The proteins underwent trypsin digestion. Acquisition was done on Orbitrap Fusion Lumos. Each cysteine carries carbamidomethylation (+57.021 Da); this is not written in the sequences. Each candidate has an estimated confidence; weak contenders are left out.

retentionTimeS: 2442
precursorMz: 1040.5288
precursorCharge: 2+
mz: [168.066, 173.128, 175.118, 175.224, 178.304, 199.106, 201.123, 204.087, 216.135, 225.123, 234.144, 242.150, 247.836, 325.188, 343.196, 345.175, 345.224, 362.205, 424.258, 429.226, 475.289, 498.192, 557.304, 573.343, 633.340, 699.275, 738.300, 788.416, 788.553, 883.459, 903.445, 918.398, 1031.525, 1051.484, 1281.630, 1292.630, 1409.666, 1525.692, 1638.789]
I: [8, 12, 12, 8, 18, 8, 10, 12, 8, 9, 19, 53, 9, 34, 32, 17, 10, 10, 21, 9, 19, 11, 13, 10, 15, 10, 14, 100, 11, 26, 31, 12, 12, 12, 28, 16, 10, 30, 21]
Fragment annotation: TV-CO internal = 173.128, PT internal = 199.106, TV internal = 201.123, y2-H2O = 216.135, b2-NH3 = 225.123, y2 = 234.144, b2 = 242.150, b3-H2O = 325.188, b3 = 343.196, y3-NH3 = 345.175, y3 = 362.205, b4-H2O = 424.258, y4 = 475.289, y7 = 788.416, y8 = 903.445, y9 = 1031.525, y11 = 1281.630, b11 = 1292.630, y13 = 1525.692, y14 = 1638.789
Call: LQTVLDESYKDPTN[Deamidated]LQSK
Probability: 0.95
Modifications: deamidation on N14 | Formula: C90H146N22O34 | Calculated monoisotopic mass: 2079.0372 Da | Bonds covered: 11 of 17 | Neutral mass: 2079.043 Da | Order not fixed by the main ion series: L1-Q2, D6-E7, S8-Y9, P12-N14, S17-K18